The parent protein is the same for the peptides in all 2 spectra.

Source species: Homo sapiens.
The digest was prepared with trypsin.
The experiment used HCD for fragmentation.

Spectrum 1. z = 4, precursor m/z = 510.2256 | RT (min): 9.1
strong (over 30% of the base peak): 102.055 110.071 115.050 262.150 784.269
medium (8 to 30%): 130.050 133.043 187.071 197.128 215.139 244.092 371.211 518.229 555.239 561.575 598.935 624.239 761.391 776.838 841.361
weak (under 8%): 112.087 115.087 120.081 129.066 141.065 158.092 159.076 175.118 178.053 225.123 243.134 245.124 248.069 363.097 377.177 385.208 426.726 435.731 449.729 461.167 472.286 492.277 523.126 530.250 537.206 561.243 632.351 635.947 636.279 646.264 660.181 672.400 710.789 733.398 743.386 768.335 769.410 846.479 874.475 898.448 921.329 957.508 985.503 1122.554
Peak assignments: y1 +R at 175.12 | y2 +S at 262.15 | y3 +D at 377.18 | y4 +C(cam) at 537.21 | y5 +S at 624.24 | y6 +C(cam) at 784.27 | y7 +H at 921.33 | y7++ at 461.17 | y13++ at 776.84 | y13+++ at 518.23 | y14++ +E at 841.36 | y14+++ at 561.24 | y15+++ +I at 598.94 | b2 +GG at 115.05 | b3 +E at 244.09 | y1-NH3 at 158.09 | y2-NH3 at 245.12 | int. SA-H2O at 141.07 | int. SA at 159.08 | int. GE at 187.07 | int. EI-CO at 215.14 | int. EI-H2O at 225.12 | int. EI at 243.13 | int. C(cam)S at 248.07 | int. SC(cam)D at 363.10 | int. C(cam)SC(cam)D at 523.13 | imm. E at 102.06 | imm. H at 110.07 | imm. R-NH3 at 112.09 | imm. F at 120.08 | imm. C(cam) at 133.04 | y14+++ 13C at 561.58
Top hit: GGEIEGFRLSAHC(cam)SC(cam)DSR (very strong)

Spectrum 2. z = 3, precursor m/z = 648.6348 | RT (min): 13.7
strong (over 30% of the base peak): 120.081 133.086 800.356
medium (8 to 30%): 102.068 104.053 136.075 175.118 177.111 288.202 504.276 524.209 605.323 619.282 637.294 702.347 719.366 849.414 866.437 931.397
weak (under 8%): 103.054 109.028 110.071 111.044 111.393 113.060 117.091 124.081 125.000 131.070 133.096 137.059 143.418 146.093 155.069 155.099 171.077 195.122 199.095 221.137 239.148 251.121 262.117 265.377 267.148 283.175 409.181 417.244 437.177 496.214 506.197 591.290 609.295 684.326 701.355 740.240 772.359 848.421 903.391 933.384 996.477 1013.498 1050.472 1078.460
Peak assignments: y1 +R at 175.12 | y2 +L at 288.20 | y3 +E at 417.24 | y4 +S at 504.28 | y5 +T at 605.32 | y6 +N at 719.37 | y7 +F at 866.44 | y8 +F at 1013.50 | b4 at 437.18 | b5 +S at 524.21 | b6 +I at 637.29 | b7 +Y at 800.36 | b8 +M at 931.40 | b9 +F at 1078.46 | y6-H2O at 701.36 | y6-NH3 at 702.35 | y7-H2O at 848.42 | y7-NH3 at 849.41 | y8-NH3 at 996.48 | b5-H2O at 506.20 | b6-H2O at 619.28 | a2 at 171.08 | a4 at 409.18 | a5 at 496.21 | a6 at 609.30 | a7 at 772.36 | a9 at 1050.47 | int. FN at 262.12 | imm. M at 104.05 | imm. H at 110.07 | imm. F at 120.08 | imm. Y at 136.08
Top hit: (pyro)-QSTHSIYMFFNTSELR (very strong)

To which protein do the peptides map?
Transforming growth factor beta-1 proprotein (TGFB1, P01137).

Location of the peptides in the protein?
QSTHSIYMFFNTSELR (126-141), GGEIEGFRLSAHCSCDSR (211-228).

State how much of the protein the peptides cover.
The covered part amounts to 34 of 390 residues (9%).